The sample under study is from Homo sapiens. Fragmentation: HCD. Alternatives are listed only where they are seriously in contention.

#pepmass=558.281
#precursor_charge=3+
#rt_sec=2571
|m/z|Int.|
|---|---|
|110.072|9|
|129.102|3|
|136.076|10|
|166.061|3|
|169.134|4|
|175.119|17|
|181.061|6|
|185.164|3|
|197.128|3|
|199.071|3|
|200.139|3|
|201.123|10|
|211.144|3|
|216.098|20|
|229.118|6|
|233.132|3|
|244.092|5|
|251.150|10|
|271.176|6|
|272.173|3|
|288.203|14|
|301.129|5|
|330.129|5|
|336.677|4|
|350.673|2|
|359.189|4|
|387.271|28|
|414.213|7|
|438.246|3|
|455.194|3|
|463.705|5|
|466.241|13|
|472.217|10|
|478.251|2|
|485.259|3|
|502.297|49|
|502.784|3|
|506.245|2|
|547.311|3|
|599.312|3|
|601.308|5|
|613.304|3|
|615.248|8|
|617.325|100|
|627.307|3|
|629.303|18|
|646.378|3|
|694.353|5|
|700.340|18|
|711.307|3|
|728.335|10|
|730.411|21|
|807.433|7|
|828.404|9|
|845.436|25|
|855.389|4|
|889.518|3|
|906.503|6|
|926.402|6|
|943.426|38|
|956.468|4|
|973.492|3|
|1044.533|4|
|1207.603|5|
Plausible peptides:
1. SQIHYAQDLDDVIR (99%)
Modifications: none; Formula: C72H113N21O25; Calculated monoisotopic mass: 1671.8216 Da; Matched intensity: 82%; Protein: Zinc finger CCHC domain-containing protein 7 (ZCCHC7, Q8N3Z6); Residues: 37-50
Fragment annotation: 110.072 = imm H, 136.076 = imm Y, 175.119 = y1, 199.071 = b2-17, 201.123 = DL-28 internal, 216.098 = b2, 229.118 = DL internal, 244.092 = QD internal, 251.150 = IH internal, 271.176 = y2-17, 288.203 = y2, 301.129 = HY internal, 330.129 = DDV internal, 350.673 = b6(2+), 387.271 = y3, 414.213 = y7-18(2+), 438.246 = a4, 463.705 = b8-17(2+), 466.241 = b4, 472.217 = b8(2+), 478.251 = y8-18(2+), 502.297 = y4, 599.312 = y5-18, 601.308 = a5, 617.325 = y5, 629.303 = b5, 700.340 = b6, 730.411 = y6, 828.404 = b7, 845.436 = y7, 926.402 = b8-17, 943.426 = b8, 956.468 = y8-17, 973.492 = y8, 1044.533 = y9, 1207.603 = y10